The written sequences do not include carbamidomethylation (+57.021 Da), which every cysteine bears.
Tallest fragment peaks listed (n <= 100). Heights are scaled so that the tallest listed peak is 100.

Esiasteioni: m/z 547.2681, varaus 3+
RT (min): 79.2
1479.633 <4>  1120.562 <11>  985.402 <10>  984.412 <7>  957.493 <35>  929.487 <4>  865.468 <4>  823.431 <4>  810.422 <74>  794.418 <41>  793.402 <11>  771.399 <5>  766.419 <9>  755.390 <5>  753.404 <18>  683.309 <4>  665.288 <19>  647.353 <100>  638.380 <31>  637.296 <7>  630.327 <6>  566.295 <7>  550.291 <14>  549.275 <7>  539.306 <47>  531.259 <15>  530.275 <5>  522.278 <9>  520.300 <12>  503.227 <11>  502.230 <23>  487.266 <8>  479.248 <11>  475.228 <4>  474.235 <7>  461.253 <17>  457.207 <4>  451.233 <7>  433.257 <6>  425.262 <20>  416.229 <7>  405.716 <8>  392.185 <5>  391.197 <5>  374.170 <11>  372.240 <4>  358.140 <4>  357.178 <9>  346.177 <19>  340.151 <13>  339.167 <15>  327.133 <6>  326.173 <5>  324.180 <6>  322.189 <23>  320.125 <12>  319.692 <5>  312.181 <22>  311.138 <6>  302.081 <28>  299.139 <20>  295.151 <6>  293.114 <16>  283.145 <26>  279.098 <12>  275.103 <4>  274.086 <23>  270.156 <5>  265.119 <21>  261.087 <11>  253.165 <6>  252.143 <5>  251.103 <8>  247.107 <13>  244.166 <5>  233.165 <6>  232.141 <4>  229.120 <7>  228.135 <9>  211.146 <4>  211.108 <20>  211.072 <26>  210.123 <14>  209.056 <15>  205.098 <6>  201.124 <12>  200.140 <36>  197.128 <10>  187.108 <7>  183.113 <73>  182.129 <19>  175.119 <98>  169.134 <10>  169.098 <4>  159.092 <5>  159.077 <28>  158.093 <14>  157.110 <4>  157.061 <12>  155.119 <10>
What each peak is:
y1 +R	175.119
y2 +H	312.181
y3 +L	425.262
y4 +N	539.306
y4²⁺	270.156
y5 +V	638.380
y5²⁺	319.692
y6 +D	753.404
y7 +G	810.422
y7²⁺	405.716
y8 +F	957.493
y8²⁺	479.248
y9 +Y	1120.562
b2 +QV	228.135
b3 +E	357.178
b5 +YY	683.309
y1-H2O	157.110
y1-NH3	158.093
y2-NH3	295.151
y4-NH3	522.278
y7-NH3	793.402
b2-H2O	210.123
b2-NH3	211.108
b3-H2O	339.167
b3-NH3	340.151
b4-H2O	502.230
b5-H2O	665.288
b8-H2O	984.412
b8-NH3	985.402
a2	200.140
int. VE-CO	201.124
int. FG	205.098
int. VE	229.120
int. EY-CO	265.119
int. EY-H2O	275.103
int. YF-CO	283.145
int. EY	293.114
int. YY-CO	299.139
int. YF	311.138
int. FGD	320.125
int. YY	327.133
int. VEY-H2O	374.170
int. VEY	392.185
Suggested sequence: QVEYYFGDVNLHR (confidence 0.99)
Modifications: none | Calculated mass: 1638.7791 Da | Protein match: La protein homolog (A0A8R1WIK7) | Location: 36-48 | Observed mass: 1638.782 Da | Order not shown by the fragments: Q1-V2

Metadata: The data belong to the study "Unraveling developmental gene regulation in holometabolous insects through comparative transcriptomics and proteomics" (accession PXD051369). Sample: Bombyx mori. Sample conditions: material: whole animal; time: egg, freshly laid (white); stage: egg. Proteolytic enzyme: trypsin. Instrument: Orbitrap Exploris 480; fragmentation: HCD.